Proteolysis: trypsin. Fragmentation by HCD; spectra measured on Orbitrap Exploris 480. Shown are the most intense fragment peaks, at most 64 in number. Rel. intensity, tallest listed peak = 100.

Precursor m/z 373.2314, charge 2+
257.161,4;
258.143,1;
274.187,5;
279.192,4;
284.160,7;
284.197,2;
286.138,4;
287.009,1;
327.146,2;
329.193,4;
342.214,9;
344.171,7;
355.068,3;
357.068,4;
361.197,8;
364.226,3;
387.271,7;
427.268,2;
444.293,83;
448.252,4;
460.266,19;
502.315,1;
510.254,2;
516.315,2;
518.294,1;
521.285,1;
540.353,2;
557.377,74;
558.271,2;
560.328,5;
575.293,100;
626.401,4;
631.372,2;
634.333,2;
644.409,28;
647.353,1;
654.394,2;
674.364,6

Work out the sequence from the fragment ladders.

Charge 2+ and m/z 373.2314 put the neutral mass of the precursor at 744.448 Da.

y series (read from the C-terminus; start 19.018, water plus a proton):
y2 274.187: +255.169 = a gap, perhaps R + V
y3 387.271: +113.084 = L/I
y4 444.293: +57.022 = G
y5 557.377: +113.084 = L/I
y6 644.409: +87.032 = S
Last y -> MH+ (whole peptide): 101.05 = T

Partial sequence: TSLGL[gap 255.169]. Read L as L or I.

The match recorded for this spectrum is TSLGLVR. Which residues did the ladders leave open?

- VR: calculated 255.170, observed 255.169
Whole peptide: calculated 744.449 Da, measured 744.448.

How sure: near certain, 99%
Fragment matches: y(2) = 274.19, y(3) = 387.27, y(4) = 444.29, y(5) = 557.38, y(5)^2 = 279.19, y(6) = 644.41, y(2)-NH3 = 257.16, y(4)-NH3 = 427.27, y(5)-NH3 = 540.35, y(6)-H2O = 626.40, b(3)-H2O = 284.16, precursor-H2O^2 = 364.23, internal-SLG = 258.14, internal-LGL = 284.20